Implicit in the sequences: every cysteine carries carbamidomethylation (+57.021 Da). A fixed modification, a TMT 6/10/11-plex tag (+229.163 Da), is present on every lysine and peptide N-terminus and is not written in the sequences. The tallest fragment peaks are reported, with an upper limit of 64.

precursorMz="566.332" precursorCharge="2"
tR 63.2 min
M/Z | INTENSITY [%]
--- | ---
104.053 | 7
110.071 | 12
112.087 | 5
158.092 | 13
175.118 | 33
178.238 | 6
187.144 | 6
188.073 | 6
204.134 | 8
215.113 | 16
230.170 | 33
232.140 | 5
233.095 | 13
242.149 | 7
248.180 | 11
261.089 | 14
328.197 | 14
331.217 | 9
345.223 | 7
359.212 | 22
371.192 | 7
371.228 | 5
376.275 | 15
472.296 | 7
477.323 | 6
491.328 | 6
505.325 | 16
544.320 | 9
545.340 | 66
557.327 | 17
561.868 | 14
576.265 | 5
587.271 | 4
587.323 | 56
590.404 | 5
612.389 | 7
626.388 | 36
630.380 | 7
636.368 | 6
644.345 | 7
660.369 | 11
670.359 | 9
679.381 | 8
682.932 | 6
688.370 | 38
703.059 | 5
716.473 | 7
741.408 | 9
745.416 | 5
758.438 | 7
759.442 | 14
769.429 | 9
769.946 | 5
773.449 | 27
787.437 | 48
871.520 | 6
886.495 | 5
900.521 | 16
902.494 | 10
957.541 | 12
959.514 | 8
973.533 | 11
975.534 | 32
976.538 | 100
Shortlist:
- ELDTVIGR (99%)
Modifications: only the fixed ones | Formula: C46[13C]4H87N12[15N]O16 | Monoisotopic mass: 1130.6498 Da | Bond coverage: 7 of 7 | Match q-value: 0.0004 | From protein: Cytochrome P450 1A1 (CYP1A1, Q5KQT7) | Residues: 351-358 | Neutral mass: 1130.649 Da | Order not shown by the fragments: none
Matched peaks: 112.087 = Imm-R-NH3 | 158.092 = y1-NH3 | 175.118 = y1 | 215.113 = y2-NH3 | 230.170 = intact tag | 232.140 = y2 | 328.197 = y3-NH3 | 331.217 = a1 | 345.223 = y3 | 359.212 = b1 | 371.228 = internal-TVIG | 472.296 = b2 | 545.340 = y5 | 557.327 = precursor-H2O^2 | 587.323 = b3 | 660.369 = y6 | 670.359 = b4-H2O | 688.370 = b4 | 759.442 = a5 | 769.429 = b5-H2O | 773.449 = y7 | 787.437 = b5 | 900.521 = b6 | 957.541 = b7

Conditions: The sample comes from Felis catus. The sample: material: kidney cortex. Protein digestion was performed with trypsin. Spectra were acquired on Orbitrap Fusion Lumos.